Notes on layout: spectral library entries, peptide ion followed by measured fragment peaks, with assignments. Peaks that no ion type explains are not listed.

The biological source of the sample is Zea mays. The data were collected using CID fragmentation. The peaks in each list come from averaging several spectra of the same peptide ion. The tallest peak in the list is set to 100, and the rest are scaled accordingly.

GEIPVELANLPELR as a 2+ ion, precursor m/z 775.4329
197.123, int 3 [internal PV]; 288.199, int 4 [y2]; 300.156, int 7 [b3]; 326.165, int 6 [internal PVE]; 397.203, int 7 [b4]
468.278, int 2 [a5]; 496.272, int 6 [b5]; 510.284, int 3 [internal PVELA]; 514.291, int 29 [y4]; 515.287, int 6 [y4 M+1]
577.319, int 4 [y10 2+]; 597.320, int 2 [a6]; 617.344, int 4 [y11-NH3 2+]; 617.836, int 3 [y11-NH3 2+ M+1]; 624.331, int 3 [internal PVELAN]
625.311, int 10 [b6]; 625.850, int 100 [y11 2+]; 627.365, int 15 [y5]; 682.392, int 12 [y12 2+]; 720.381, int 4 [b7-H2O]
738.395, int 11 [b7]; 741.418, int 19 [y6]; 766.911, int 9 [prec-NH3 2+]; 809.435, int 13 [b8]; 812.453, int 28 [y7]
923.479, int 13 [b9]; 925.533, int 21 [y8]; 1036.553, int 7 [b10]; 1054.579, int 22 [y9]; 1153.643, int 5 [y10]
1250.699, int 17 [y11]
Certainty: very strong